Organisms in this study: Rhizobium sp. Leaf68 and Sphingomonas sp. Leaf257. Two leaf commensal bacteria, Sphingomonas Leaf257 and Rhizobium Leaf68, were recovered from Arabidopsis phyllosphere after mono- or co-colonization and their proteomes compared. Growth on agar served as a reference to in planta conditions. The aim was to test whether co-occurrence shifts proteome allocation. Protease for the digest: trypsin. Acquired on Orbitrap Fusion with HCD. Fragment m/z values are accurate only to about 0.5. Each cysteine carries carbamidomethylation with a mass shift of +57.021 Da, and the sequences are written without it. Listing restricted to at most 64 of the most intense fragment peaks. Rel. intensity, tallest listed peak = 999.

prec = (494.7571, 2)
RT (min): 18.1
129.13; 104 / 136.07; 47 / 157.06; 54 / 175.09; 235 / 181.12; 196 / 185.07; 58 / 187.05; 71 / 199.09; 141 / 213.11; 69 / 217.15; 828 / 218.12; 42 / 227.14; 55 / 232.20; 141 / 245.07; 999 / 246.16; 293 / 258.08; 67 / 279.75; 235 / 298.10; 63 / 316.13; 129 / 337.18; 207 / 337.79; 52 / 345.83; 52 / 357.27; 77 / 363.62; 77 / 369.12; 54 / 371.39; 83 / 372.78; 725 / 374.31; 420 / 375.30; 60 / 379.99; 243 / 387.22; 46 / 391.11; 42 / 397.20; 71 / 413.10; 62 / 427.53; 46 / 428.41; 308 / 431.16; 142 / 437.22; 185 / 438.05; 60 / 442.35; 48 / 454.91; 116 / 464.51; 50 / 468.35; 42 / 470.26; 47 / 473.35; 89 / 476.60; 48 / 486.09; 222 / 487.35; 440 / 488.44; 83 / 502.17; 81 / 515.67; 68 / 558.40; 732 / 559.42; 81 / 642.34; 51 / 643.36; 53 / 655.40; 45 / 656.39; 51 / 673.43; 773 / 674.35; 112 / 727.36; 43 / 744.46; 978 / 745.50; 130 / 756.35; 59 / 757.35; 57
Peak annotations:
m/z 175.09: y1+
m/z 217.15: a2+
m/z 227.14: b2-H2O+
m/z 245.07: b2+
m/z 246.16: y2+
m/z 279.75: y5++
m/z 298.10: b3-H2O+
m/z 316.13: b3+
m/z 337.18: y6++
m/z 357.27: y3-NH3+
m/z 372.78: y7++
m/z 374.31: y3+
m/z 375.30: y3+ M+1
m/z 413.10: b4-H2O+
m/z 431.16: b4+
m/z 437.22: y8++
m/z 486.09: precursor-H2O++
m/z 487.35: y4+
m/z 488.44: y4+ M+1
m/z 502.17: b5+
m/z 558.40: y5+
m/z 559.42: y5+ M+1
m/z 655.40: y6-H2O+
m/z 656.39: y6-NH3+
m/z 673.43: y6+
m/z 674.35: y6+ M+1
m/z 744.46: y7+
m/z 745.50: y7+ M+1
Candidate: DEADALKAR (0.99)
Mods: none; Error: +1.1 ppm; Backbone bonds with an ion: 8 of 8; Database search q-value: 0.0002; Measured neutral mass: 987.500 Da; Order not fixed by the main ion series: none